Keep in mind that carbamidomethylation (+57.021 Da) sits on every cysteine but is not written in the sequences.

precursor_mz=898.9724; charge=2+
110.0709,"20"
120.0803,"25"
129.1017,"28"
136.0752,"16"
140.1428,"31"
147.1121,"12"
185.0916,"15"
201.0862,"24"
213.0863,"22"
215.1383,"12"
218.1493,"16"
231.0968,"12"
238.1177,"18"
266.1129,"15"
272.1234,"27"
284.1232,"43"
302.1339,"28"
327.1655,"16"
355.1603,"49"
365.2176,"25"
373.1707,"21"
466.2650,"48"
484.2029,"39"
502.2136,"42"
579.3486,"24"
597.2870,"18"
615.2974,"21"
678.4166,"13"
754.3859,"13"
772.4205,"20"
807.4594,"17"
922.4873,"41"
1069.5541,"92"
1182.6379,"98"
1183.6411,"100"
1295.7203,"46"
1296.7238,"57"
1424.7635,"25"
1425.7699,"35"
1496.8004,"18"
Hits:
#1 ETAAEILFDEVLTFAK - 0.99
Modifications: none | Molecular formula: C83H129N17O27 | Calculated monoisotopic mass: 1795.9244 Da | Precursor error: +3.3 ppm | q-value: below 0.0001 | Organism: Homo sapiens | Measured neutral mass: 1795.930 Da
What each peak is: 120.0803 is F immonium | 129.1017 is y1-H2O | 147.1121 is y1 | 201.0862 is internal AE | 213.0863 is b2-H2O | 215.1383 is internal LT | 218.1493 is y2 | 231.0968 is b2 | 272.1234 is internal AAE | 284.1232 is b3-H2O | 302.1339 is b3 | 355.1603 is b4-H2O | 365.2176 is y3 | 373.1707 is b4 | 466.2650 is y4 | 484.2029 is b5-H2O | 502.2136 is b5 | 579.3486 is y5 | 597.2870 is b6-H2O | 615.2974 is b6 | 678.4166 is y6 | 807.4594 is y7 | 922.4873 is y8 | 1069.5541 is y9 | 1182.6379 is y10 | 1183.6411 is y10 iso1 | 1295.7203 is y11 | 1296.7238 is y11 iso1 | 1424.7635 is y12 | 1425.7699 is y12 iso1

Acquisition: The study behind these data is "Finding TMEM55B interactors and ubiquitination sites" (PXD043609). Source organism: Homo sapiens. The protein sample was treated with trypsin for digestion. The mass spectrometer used was Orbitrap Fusion Lumos, with HCD as the fragmentation method.